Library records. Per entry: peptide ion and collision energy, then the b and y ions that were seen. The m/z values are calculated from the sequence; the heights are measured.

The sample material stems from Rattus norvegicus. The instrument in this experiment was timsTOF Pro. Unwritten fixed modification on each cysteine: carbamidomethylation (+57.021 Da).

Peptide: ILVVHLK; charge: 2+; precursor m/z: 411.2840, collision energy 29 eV
* 227.18  410 "b2"
* 260.20  255 "y2"
* 397.26  553 "y3"
* 496.32  420 "y4"
* 562.37  255 "b5"
* 595.39  1000 "y5"
* 708.48  819 "y6"

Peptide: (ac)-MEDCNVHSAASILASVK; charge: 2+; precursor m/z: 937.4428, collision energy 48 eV
* 333.21  1000 "y3"
* 404.25  390 "y4"
* 578.16  636 "b4"
* 692.20  273 "b5"
* 788.49  922 "y8"
* 791.27  779 "b6"
* 859.52  649 "y9"
* 928.33  493 "b7"
* 946.56  701 "y10"
* 1083.62  675 "y11"
* 1157.44  312 "b10"
* 1182.68  117 "y12"
* 1244.47  675 "b11"
* 1296.73  896 "y13"
* 1357.55  922 "b12"

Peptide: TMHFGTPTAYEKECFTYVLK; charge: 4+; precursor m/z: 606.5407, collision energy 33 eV
* 370.15  544 "b3"
* 465.74  442 "y7 2+"
* 574.24  463 "b5"
* 594.31  442 "y9 2+"
* 623.38  1000 "y5"
* 675.29  463 "b6"
* 740.36  395 "y11 2+"
* 770.44  510 "y6"
* 873.39  612 "b8"
* 874.93  347 "y14 2+"
* 944.43  497 "b9"
* 1059.52  163 "y8"
* 1187.61  279 "y9"

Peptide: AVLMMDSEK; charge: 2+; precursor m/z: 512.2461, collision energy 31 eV
* 284.20  1000 "b3"
* 363.19  406 "y3"
* 478.21  579 "y4"
* 609.25  263 "y5"
* 740.30  677 "y6"
* 853.38  646 "y7"
* 952.45  346 "y8"

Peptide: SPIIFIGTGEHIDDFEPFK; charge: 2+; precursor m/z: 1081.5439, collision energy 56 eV
* 298.18  679 "b3"
* 391.23  527 "y3"
* 411.26  188 "b4"
* 520.28  467 "y4"
* 558.33  309 "b5"
* 667.34  364 "y5"
* 671.41  521 "b6"
* 728.43  1000 "b7"
* 782.37  370 "y6"
* 829.48  218 "b8"
* 897.40  297 "y7"
* 1147.54  285 "y9"
* 1333.61  315 "y11"
* 1380.72  127 "b13"
* 1491.68  67 "y13"
* 1604.76  67 "y14"

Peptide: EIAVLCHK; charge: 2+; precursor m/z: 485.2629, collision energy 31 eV
* 284.17  372 "y2"
* 314.17  261 "b3"
* 444.20  377 "y3"
* 557.29  1000 "y4"
* 656.35  317 "y5"
* 727.39  337 "y6"

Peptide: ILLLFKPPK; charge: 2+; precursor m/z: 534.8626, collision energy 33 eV
* 227.18  633 "b2"
* 340.26  874 "b3"
* 341.22  1000 "y3"
* 616.38  481 "y5"
* 729.47  759 "y6"
* 825.56  671 "b7"
* 842.55  658 "y7"
* 955.63  823 "y8"

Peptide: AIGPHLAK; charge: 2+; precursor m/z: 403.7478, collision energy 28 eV
* 242.15  233 "b3"
* 331.23  177 "y3"
* 468.29  193 "y4"
* 476.26  81 "b5"
* 565.35  1000 "y5"
* 622.37  829 "y6"
* 660.38  115 "b7"
* 735.45  87 "y7"

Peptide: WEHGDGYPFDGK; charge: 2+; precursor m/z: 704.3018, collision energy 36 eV
* 316.13  561 "b2"
* 453.19  695 "b3"
* 563.28  768 "y5"
* 625.24  671 "b5"
* 682.26  1000 "b6"
* 845.32  780 "b7"
* 955.42  671 "y9"
* 1089.44  537 "b9"
* 1092.47  756 "y10"